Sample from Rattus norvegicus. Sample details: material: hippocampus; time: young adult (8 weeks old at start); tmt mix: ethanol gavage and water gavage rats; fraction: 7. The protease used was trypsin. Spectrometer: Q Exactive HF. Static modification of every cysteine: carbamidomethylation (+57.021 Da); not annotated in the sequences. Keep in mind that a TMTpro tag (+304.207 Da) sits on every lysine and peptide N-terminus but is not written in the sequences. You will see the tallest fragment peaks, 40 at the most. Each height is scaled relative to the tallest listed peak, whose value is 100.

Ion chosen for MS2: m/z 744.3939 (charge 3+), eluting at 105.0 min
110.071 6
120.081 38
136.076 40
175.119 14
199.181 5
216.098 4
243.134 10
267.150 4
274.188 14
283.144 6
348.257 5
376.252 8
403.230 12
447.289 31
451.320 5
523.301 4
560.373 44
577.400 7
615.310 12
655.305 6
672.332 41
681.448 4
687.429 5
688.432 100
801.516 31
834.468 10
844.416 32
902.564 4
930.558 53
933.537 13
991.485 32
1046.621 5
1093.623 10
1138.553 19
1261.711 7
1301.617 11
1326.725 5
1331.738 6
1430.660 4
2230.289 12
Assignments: 175.119 y1+ | 274.188 y2+ | 403.230 y3+ | 615.310 y5+ | 672.332 y6+ | 844.416 y8+ | 991.485 y9+ | 1138.553 y10+ | 1301.617 y11+ | 1430.660 y12+ | 376.252 b1+ | 447.289 b2+ | 560.373 b3+ | 688.432 b4+ | 801.516 b5+ | 930.558 b6+ | 1093.623 b7+ | 655.305 y6-NH3+ | 348.257 a1+ | 902.564 a6+ | 243.134 LE internal | 120.081 imm F | 136.076 imm Y
ID: AALQLEYFFTAGPDEVR (confidence 0.99)
PTMs: only the fixed ones | Formula: C97[13C]7H156N22[15N]2O30 | Calculated monoisotopic mass: 2230.1595 Da | Precursor error: +0.2 ppm | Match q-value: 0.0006 | Precursor neutral mass: 2230.160 Da